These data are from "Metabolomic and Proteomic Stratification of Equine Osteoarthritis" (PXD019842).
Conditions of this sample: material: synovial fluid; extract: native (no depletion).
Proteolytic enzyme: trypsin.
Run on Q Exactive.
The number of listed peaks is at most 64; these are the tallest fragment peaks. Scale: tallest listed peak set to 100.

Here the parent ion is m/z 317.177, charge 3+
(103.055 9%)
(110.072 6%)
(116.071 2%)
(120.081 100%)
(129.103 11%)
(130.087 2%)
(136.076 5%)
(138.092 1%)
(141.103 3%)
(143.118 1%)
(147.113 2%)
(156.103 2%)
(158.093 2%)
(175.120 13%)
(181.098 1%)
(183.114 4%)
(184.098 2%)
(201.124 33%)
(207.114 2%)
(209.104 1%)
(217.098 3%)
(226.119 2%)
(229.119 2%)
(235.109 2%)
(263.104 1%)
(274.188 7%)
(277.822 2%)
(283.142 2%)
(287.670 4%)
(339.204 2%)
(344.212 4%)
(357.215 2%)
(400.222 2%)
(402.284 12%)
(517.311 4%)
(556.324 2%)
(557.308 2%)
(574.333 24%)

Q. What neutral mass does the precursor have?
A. 948.509 Da = 3 × (m/z − 1.00728).

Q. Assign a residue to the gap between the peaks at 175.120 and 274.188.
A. A difference of 99.068 is observed; it matches valine (V), residue mass 99.068.

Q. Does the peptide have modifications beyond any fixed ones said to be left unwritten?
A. Nope.

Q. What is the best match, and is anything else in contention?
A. FDLGDKVR (prob. 99%)

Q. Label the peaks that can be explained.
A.
mz,ion
175.120,y1
274.188,y2
402.284,y3
517.311,y4
574.333,y5
287.670,y5++
344.212,y6++
263.104,b2
158.093,y1-NH3
556.324,y5-H2O
557.308,y5-NH3
235.109,a2
201.124,internal DL-CO
229.119,internal DL
400.222,internal GDKV
120.081,immonium F

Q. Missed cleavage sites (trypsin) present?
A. Number missed: 1, directly after K6.

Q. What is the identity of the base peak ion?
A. The identity of the m/z 120.081 peak is immonium F: the immonium ion of phenylalanine.

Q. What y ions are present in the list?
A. y1, y2, y3, y4, y5 and y6.

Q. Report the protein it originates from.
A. Complement C2 (C2, A0A3Q2IDE0), residues 35 to 42.